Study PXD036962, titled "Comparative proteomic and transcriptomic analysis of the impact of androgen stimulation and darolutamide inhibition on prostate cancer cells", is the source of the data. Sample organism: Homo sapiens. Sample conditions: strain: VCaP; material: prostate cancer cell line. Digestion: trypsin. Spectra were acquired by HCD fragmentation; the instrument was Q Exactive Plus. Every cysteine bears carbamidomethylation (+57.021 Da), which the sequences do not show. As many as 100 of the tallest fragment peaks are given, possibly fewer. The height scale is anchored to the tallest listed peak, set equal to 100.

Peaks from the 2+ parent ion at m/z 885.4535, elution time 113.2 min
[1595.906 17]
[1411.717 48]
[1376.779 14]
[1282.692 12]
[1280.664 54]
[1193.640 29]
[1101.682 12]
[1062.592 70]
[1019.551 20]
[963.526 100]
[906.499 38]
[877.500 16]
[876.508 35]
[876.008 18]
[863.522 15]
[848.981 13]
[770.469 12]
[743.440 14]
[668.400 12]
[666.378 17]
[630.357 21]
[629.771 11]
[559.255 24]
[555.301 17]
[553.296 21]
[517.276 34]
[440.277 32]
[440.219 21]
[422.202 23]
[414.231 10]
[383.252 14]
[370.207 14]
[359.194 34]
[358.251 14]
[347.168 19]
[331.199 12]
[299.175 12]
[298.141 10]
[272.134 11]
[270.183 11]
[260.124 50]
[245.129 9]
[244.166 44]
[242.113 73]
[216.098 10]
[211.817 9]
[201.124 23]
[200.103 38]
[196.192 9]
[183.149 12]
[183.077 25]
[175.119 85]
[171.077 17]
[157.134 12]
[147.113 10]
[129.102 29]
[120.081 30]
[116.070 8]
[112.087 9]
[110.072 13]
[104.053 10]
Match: STAVMSMVGYILGLGDR (prob. 0.50) / STAVMSMVGYIIGLGDR (prob. 0.50)
Leucine and isoleucine cannot be told apart here.
Fragment annotation under the best match: 963.526 = y9 | 175.119 = y1 | 242.113 = b3-18 | 1062.592 = y10 | 1280.664 = y12 | 260.124 = b3 | 1411.717 = y13 | 906.499 = y8 | 517.276 = y5 | 359.194 = b4 | 1193.640 = y11 | 559.255 = b6-18 | 630.357 = y6 | 347.168 = y3 | 171.077 = b2-18 | 743.440 = y7 | 331.199 = a4 | 272.134 = y2-18 | 104.053 = Imm-M | 112.087 = Imm-R-17